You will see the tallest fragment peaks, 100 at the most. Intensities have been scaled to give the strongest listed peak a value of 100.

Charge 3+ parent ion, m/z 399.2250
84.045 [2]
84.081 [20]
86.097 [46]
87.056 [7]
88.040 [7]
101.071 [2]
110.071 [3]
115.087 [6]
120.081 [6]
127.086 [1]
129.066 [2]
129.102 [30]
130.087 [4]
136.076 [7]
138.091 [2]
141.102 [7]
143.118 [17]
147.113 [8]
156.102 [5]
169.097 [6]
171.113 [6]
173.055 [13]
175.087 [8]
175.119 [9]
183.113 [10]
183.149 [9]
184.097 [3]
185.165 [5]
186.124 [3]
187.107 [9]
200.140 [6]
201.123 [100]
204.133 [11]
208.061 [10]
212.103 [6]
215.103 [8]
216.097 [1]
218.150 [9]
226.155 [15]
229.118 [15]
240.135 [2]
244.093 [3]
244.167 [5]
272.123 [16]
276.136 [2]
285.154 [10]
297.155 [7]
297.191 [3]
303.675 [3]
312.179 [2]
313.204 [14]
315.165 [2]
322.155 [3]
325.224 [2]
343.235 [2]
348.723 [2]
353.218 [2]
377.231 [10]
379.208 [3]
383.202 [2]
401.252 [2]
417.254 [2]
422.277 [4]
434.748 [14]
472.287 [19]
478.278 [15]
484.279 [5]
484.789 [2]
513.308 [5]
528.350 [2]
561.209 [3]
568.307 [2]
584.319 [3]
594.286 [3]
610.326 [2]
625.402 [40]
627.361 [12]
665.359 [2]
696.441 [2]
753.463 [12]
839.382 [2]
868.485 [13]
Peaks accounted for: 147.113 -> y_1 +K, 343.235 -> y_3 +PV, 528.350 -> y_4 +K[Carbamidomethyl], 625.402 -> y_5 +P, 313.204 -> y_5^2+, 696.441 -> y_6 +A, 348.723 -> y_6^2+, 753.463 -> y_7 +G, 377.231 -> y_7^2+, 868.485 -> y_8 +D, 434.748 -> y_8^2+, 484.279 -> y_9^2+ +V, 229.118 -> b_2 +DL, 129.102 -> y_1-H2O, 130.087 -> y_1-NH3, 325.224 -> y_3-H2O, 88.040 -> a_1, 201.123 -> a_2, 101.071 -> internal GA-CO, 129.066 -> internal GA, 141.102 -> internal AP-CO, 169.097 -> internal AP, 173.055 -> internal DG, 187.107 -> internal VD-CO, 215.103 -> internal VD, 244.093 -> internal DGA, 272.123 -> internal VDG, 84.081 -> K-NH3 immonium, 86.097 -> L/I immonium
Interpretation: DLVDGAPK[Carbamidomethyl]PVK, 90%
Formula: C53H90N14O17 | Precursor error: -6.4 ppm | Backbone bonds with an ion: 8 of 10 | Observed mass: 1194.653 Da

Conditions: This sample is of Burkholderia sp. H5.7(2011) origin. Experimental condition: strain: SRS-46; genome: SAMN08567954; material: cells; treatment: untreated (no uranium); dose: 0 µM uranium; time: 1 day; medium: 4 M medium with 0.04% yeast extract. Protease for the digest: trypsin. The instrument in this experiment was Q Exactive.